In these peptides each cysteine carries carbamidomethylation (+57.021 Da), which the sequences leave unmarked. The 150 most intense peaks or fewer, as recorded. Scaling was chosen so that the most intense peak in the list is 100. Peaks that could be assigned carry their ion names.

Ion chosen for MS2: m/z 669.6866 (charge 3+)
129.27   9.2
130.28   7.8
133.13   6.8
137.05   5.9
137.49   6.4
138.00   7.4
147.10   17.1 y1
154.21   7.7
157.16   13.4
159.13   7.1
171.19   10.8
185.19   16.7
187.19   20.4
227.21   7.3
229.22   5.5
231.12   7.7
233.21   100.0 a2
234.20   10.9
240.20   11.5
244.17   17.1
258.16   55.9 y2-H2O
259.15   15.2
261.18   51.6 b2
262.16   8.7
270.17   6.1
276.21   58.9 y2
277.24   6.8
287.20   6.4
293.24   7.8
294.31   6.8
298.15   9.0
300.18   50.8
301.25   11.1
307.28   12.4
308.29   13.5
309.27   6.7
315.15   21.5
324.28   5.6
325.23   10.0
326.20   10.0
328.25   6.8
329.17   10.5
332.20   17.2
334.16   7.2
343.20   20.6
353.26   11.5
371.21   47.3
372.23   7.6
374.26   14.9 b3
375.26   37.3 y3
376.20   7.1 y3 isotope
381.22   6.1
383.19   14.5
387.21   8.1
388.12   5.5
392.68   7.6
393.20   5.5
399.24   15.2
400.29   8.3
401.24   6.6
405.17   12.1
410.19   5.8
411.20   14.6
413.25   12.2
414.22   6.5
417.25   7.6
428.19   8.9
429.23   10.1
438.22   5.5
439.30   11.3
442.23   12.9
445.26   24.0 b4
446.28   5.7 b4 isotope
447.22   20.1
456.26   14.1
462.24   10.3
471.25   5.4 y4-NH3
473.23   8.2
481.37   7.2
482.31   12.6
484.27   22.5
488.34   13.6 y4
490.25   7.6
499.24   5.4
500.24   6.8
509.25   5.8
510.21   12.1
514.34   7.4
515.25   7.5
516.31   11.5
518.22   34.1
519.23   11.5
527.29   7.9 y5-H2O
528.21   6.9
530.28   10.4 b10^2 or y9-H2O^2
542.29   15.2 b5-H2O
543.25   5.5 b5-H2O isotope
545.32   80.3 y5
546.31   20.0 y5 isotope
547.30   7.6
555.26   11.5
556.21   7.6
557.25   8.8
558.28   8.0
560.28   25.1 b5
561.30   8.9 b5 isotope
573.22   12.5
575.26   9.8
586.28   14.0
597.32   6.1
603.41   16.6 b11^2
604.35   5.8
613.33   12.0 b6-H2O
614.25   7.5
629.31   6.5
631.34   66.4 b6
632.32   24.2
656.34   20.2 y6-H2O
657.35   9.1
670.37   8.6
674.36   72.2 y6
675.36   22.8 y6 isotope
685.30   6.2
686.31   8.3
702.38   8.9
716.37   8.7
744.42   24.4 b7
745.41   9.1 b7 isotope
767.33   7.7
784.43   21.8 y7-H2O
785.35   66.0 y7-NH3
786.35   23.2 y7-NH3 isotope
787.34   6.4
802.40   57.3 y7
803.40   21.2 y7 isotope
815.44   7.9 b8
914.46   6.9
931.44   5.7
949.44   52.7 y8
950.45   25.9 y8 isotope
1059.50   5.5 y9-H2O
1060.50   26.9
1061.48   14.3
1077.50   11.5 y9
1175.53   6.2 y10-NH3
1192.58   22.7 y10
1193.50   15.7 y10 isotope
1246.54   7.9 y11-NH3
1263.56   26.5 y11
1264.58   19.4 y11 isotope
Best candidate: FILADAIADQFQEGLVEK (99%)
Modifications: none
Formula: C92H143N21O29
Theoretical neutral mass: 2006.0361 Da
Precursor mass error: +1.0 ppm
Backbone bonds with an ion: 16 of 17
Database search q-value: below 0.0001
Protein match: Aldehyde dehydrogenase (Tery_1926, Q113Z3)
Precursor neutral mass: 2006.038 Da
Order taken from the database: F1-I2

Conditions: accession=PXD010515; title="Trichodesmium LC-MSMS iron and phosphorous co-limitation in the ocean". The analysed material came from Trichodesmium erythraeum IMS101. Protease for the digest: trypsin. The instrument in this experiment was Orbitrap Fusion. Fragment masses are of low resolution, good to about 0.5 m/z.